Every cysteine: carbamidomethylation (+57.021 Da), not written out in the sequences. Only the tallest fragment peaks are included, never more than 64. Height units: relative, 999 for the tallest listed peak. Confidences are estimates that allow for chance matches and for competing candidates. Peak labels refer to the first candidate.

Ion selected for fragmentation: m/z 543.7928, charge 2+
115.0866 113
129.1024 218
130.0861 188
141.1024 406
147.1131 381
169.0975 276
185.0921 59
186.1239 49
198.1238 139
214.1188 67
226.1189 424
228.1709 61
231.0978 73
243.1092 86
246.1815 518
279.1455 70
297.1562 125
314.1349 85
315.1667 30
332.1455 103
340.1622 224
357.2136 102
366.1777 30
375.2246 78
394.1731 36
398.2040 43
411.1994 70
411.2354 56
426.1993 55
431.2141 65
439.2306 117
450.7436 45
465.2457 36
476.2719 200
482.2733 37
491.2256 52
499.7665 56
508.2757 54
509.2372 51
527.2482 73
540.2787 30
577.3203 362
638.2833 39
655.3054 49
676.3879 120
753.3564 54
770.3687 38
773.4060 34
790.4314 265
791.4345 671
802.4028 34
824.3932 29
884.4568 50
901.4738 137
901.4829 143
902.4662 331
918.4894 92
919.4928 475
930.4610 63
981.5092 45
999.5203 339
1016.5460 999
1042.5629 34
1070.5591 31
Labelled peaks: 129.1024 y1-H2O, 130.0861 y1-NH3, 141.1024 a2, 147.1131 y1, 169.0975 b2, 228.1709 y2-H2O, 246.1815 y2, 279.1455 b3-H2O, 297.1562 b3, 314.1349 int TTE-H2O, 315.1667 int NVT, 332.1455 int TTE, 340.1622 int PQN, 357.2136 y3-H2O, 375.2246 y3, 394.1731 b4-NH3, 411.1994 b4, 431.2141 int VTTE, 439.2306 int PQNV, 450.7436 y8-H2O^2, 476.2719 y4, 499.7665 y9-NH3^2, 508.2757 y9^2, 540.2787 int PQNVT, 577.3203 y5, 676.3879 y6, 773.4060 y7-NH3, 790.4314 y7, 918.4894 y8
Candidates: {"APQNVTTEVK": "99%"}
PTMs: none
Chemical formula: C46H79N13O17
Share of listed intensity explained: 47%
Backbone bonds with an ion: 9 of 9
From protein: Elongation factor 1-alpha (eef-1A.1, P53013)
Residues: 281-290
Taxon: Caenorhabditis elegans
Measured neutral mass: 1085.571 Da
Peptide ends: one end was not made by the enzyme

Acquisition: Organism: Caenorhabditis elegans. Sample conditions: strain: syp-4::ha(ie29); gfp::cosa-1(meIs8); genotype: HA-tagged SYP-4, GFP-tagged COSA-1; material: meiotic nuclei from germline; time: young adult (48 hours after L1); medium: peptone-enriched nematode growth medium with E. coli OP50; treatment: bait: anti-HA antibody (SYP-4::HA); extract: anti-HA immunoprecipitation, in-gel digestion. The protease here was chymotrypsin.